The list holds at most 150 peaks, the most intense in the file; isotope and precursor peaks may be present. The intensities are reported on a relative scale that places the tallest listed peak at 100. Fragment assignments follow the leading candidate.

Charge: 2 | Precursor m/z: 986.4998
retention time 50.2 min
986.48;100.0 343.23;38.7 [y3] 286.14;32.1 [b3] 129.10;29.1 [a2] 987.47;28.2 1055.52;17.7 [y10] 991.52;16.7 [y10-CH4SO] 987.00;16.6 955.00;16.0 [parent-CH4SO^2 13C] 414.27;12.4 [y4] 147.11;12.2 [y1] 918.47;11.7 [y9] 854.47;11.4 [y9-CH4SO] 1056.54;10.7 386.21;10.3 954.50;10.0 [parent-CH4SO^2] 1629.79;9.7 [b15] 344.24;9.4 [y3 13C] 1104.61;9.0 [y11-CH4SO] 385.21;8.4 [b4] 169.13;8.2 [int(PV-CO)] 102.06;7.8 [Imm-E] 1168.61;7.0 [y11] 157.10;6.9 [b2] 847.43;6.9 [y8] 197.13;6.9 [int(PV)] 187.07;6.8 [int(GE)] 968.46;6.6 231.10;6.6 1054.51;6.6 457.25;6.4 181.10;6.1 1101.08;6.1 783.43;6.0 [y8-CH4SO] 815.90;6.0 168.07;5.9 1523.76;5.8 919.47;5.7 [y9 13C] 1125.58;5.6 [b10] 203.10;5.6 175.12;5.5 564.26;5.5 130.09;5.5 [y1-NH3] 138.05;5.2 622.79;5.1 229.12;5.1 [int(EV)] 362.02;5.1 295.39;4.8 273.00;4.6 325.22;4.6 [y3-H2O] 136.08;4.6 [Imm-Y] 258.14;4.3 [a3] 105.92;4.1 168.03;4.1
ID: VGEVYQQLHAAM[Oxidation]SQAPVK - very high
Calculated monoisotopic mass: 1970.9884 Da; Precursor error: -1.7 ppm; Share of listed intensity explained: 55%; Bond coverage: 10 of 17; Source protein: Rhophilin-2 (RHPN2, Q8IUC4); Residues whose order the peaks leave open: V1-G2, Y5-Q7, A11-Q14, P16-V17

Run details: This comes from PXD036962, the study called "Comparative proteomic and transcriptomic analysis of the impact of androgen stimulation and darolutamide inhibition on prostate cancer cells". The sample analysed here came from Homo sapiens. Androgen-sensitive VCaP prostate cancer cells were stimulated with the synthetic androgen R1881 and treated with the AR antagonist darolutamide, and profiled by label-free proteomics at two time points. The study compares protein responses with transcript responses to androgen stimulation and AR inhibition. The digesting enzyme was trypsin. Fragment spectra were generated by HCD and measured on Q Exactive Plus.